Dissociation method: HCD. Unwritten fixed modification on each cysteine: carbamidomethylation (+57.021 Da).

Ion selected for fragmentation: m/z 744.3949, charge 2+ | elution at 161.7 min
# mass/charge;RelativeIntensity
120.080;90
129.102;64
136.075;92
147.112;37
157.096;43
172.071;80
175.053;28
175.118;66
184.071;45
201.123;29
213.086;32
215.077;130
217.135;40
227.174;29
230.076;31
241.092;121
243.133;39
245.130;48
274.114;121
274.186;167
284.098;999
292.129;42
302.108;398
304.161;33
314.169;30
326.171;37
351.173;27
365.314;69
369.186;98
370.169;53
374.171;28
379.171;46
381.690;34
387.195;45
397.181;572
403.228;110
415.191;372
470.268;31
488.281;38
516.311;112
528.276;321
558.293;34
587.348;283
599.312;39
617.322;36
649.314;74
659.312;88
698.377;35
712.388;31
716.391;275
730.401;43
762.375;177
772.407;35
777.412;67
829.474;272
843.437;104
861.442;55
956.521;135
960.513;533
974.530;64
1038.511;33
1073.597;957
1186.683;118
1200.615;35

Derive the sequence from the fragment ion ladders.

Precursor neutral mass is 1486.775 Da (m/z 744.3949, charge state 2+).

y series, reading in from the C-terminus, initial value water plus a proton (19.018):
y2 274.186: +255.168 = possibly R + V
y3 403.228: +129.042 = E
y4 516.311: +113.083 = L/I
y5 587.348: +71.037 = A
y6 716.391: +129.043 = E
y7 829.474: +113.083 = L/I
y8 960.513: +131.039 = M
y9 1073.597: +113.084 = L/I
y10 1186.683: +113.086 = L/I
Step from the final y ion to the whole peptide (MH+): 301.10 = possibly D + W

b ions in order from the N-terminus, measured from a proton (1.007):
b 215.077: +214.070 = a gap that this step does not resolve
b 302.108: +87.031 = S
b 415.191: +113.083 = L/I
b 528.276: +113.085 = L/I
b 659.312: +131.036 = M

Putting the steps together: {214.070}SLLMLEALE{255.168}. This is not a full sequence. Any L could be I.

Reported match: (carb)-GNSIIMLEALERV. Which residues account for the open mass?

The gap of 214.070 is (carb)-GN, calculated 214.070.
The gap of 255.168 is RV, calculated 255.170.
The whole peptide comes to 1486.781 Da, against 1486.775 measured.

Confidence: 99%
Assignments: 201.123 [int. SI], 215.077 [b2], 217.135 [int. IM-CO], 227.174 [int. II], 243.133 [int. LE], 245.130 [int. IM], 274.114 [a3], 274.186 [y2], 284.098 [b3-H2O], 302.108 [b3], 314.169 [int. LEA], 374.171 [int. MLE], 387.195 [a4], 397.181 [b4-H2O], 403.228 [y3], 415.191 [b4], 470.268 [int. ALER], 516.311 [y4], 528.276 [b5], 587.348 [y5], 659.312 [b6], 698.377 [y6-H2O], 716.391 [y6], 829.474 [y7], 960.513 [y8], 1073.597 [y9], 1186.683 [y10]